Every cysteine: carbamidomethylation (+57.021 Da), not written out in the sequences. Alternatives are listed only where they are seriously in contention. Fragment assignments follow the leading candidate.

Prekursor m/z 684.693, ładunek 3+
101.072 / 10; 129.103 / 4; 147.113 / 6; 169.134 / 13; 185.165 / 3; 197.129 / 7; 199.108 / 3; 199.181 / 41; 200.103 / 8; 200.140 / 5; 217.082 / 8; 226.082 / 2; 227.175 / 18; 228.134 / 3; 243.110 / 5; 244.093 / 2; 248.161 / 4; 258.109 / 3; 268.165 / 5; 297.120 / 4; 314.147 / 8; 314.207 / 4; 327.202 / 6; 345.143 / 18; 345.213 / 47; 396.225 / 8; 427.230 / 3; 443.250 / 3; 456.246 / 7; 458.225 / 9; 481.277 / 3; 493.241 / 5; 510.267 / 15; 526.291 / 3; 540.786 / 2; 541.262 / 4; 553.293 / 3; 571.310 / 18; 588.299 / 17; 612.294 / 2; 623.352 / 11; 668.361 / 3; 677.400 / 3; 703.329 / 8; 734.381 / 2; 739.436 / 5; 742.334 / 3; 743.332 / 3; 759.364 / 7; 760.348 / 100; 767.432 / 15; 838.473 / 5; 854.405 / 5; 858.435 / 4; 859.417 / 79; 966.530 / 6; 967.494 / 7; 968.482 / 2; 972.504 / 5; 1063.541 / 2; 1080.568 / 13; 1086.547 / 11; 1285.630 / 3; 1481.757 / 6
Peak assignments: y1 +K 147.113, y2 +T 248.161, y3 +P 345.213, y5 +N(deam)Q 588.299, y6 +D 703.329, y7 +G 760.348, y8 +V 859.417, y9 +L 972.504, y10 +N 1086.547, y12 +AQ 1285.630, y14 +PV 1481.757, b2 +LI 227.175, b3 +S 314.207, b4 +E 443.250, b5 +Q 571.310, b6 +P 668.361, b7 +V 767.432, b8 +A 838.473, b9 +Q 966.530, b10 +N 1080.568, y1-H2O 129.103, y3-H2O 327.202, y4-NH3 456.246, y4-H2O 2+ 228.134, y7-H2O 742.334, b5-H2O 553.293, b10-NH3 1063.541, a2 199.181, a7 739.436, internal PV-CO 169.134, internal PV 197.129, internal PT 199.108, internal AQ 200.103, internal SE 217.082, internal QN 243.110, internal N(deam)Q 244.093, internal EQ 258.109, internal PVA 268.165, internal AQN 314.147, internal SEQ 345.143, internal QPVA 396.225, internal AQNL 427.230, internal ISEQ 458.225, internal PVAQN 510.267, internal PVAQNL 623.352, Imm-Q 101.072
Assignment: LISEQPVAQNLVGDN(deam)QPTK
Est. probability: 70%
Alternatives: LISEQPVAQNLVGDNQ(deam)PTK (confidence 30%)
From protein: Variant surface glycoprotein MITAT 1.2 (P26332); Protein positions: 341-359; Neutral mass: 2051.057 Da

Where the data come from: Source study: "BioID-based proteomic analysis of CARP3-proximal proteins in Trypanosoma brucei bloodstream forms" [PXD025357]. Origin (species): Trypanosoma brucei. Conditions of this sample: material: cells; time: bloodstream form. Digested with trypsin. Spectra from Q Exactive. Note that fragments of known charge are reported as if singly charged.